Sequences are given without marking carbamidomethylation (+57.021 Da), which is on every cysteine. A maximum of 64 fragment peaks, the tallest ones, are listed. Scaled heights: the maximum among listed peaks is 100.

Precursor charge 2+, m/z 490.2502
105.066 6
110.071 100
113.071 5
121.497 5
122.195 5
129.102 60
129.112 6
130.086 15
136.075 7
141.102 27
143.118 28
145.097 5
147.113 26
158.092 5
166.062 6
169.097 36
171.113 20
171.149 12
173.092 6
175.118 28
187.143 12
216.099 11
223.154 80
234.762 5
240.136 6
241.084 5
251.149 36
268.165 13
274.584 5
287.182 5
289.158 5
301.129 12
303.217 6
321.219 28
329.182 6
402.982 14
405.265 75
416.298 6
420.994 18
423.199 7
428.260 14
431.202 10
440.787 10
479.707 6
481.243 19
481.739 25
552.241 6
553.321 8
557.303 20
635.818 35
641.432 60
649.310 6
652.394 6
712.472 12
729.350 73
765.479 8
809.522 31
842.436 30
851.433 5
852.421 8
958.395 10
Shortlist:
1. HIGDEPVGR (confidence 0.98)
PTMs: none
Formula: C41H66N14O14
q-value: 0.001
Precursor neutral mass: 978.486 Da
Specificity: one end was not made by the enzyme
Fragment annotation: 175.118 [y(1)], 428.260 [y(4)], 557.303 [y(5)], 729.350 [y(7)], 842.436 [y(8)], 251.149 [b(2)], 423.199 [b(4)], 552.241 [b(5)], 158.092 [y(1)-NH3], 223.154 [a(2)], 481.243 [precursor-H2O++], 481.739 [precursor-NH3++], 110.071 [Imm-H], 129.112 [Imm-R]

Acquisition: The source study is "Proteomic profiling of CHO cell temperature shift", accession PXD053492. Taxonomy: Cricetulus griseus. Proteins were cut into peptides with trypsin. Acquisition: HCD on Orbitrap Eclipse.